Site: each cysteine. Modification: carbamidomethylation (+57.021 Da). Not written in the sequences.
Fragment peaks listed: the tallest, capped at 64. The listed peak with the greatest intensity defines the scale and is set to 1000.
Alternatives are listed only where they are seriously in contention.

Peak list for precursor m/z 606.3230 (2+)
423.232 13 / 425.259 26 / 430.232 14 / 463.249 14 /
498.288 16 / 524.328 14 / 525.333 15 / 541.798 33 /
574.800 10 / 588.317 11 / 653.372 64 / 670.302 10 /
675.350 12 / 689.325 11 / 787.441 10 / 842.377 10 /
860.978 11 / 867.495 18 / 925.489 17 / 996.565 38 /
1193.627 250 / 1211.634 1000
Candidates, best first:
- ESGAK(hib)EVHIR, possible, 40%
- something unlisted, possible, 60%
Annotated peaks: 425.259 = y3; 498.288 = y8²⁺; 524.328 = y4; 541.798 = y9²⁺; 653.372 = y5; 670.302 = b6-H2O; 867.495 = y6; 1211.634 = precursor

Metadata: This one is from Mus musculus. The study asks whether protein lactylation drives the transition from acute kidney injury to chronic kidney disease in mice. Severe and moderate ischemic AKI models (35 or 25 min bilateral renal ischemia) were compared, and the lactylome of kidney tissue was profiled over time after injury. The sample: material: kidney. The enzyme used for digestion was trypsin. Spectra were acquired on timsTOF Pro. Fragment peaks have been charge-reduced to 1+ wherever their charge could be determined.